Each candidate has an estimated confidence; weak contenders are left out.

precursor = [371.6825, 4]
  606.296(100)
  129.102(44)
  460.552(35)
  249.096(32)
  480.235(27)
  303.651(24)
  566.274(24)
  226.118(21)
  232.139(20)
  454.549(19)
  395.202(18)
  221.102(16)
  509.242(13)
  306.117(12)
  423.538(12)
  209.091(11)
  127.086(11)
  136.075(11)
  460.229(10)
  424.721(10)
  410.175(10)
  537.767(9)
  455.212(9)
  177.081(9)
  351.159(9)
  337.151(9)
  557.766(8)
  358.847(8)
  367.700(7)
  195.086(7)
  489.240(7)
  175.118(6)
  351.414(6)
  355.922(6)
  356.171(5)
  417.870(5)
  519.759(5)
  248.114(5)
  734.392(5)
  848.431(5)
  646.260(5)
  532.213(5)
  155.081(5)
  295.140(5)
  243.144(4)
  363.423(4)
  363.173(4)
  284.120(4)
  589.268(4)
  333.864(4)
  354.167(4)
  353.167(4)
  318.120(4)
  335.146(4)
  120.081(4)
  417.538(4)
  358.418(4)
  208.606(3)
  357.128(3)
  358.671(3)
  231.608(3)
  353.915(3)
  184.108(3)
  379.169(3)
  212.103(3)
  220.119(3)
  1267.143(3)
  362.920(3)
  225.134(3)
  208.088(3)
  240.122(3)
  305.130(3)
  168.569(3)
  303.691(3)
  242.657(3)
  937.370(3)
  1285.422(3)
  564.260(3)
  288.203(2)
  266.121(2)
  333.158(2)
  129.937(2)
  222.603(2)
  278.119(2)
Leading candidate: SQHGPENKPNYGR
Posterior probability: 99%
Theoretical neutral mass: 1482.6964 Da | Precursor error: +3.0 ppm | Source protein: Nuclear pore complex protein 14 (npp-14, Q17602) | Order not shown by the fragments: S1-Q2
Labelled peaks:
int(GP-CO)	127.086
Y immonium	136.075
int(GP)	155.081
b3-NH3^2+	168.569
y1	175.118
b3^2+	177.081
int(PN-CO)	184.108
int(HG)	195.086
int(PN)	212.103
y2	232.139
int(NK)	243.144
int(QH)	266.121
int(GPE)	284.120
y5-NH3^2+	295.140
y5^2+	303.651
b3-H2O	335.146
y9^3+	358.847
y6^2+	367.700
y3	395.202
b4	410.175
y11^3+	423.538
y7^2+	424.721
y8-H2O^2+	480.235
y8^2+	489.240
y4	509.242
y9^2+	537.767
y10-NH3^2+	557.766
y10^2+	566.274
y5-NH3	589.268
y5	606.296
y6	734.392
y7	848.431

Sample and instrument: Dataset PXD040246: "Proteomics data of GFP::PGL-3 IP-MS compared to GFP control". Sample: Caenorhabditis elegans. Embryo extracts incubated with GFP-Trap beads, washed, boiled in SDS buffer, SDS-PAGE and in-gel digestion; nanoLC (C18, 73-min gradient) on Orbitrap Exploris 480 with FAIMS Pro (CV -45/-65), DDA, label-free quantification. Experimental condition: material: embryos; treatment: heat stress (26 °C); extract: GFP-Trap immunoprecipitation. The digest was prepared with trypsin. Acquisition details: instrument Orbitrap Exploris 480, fragmentation HCD.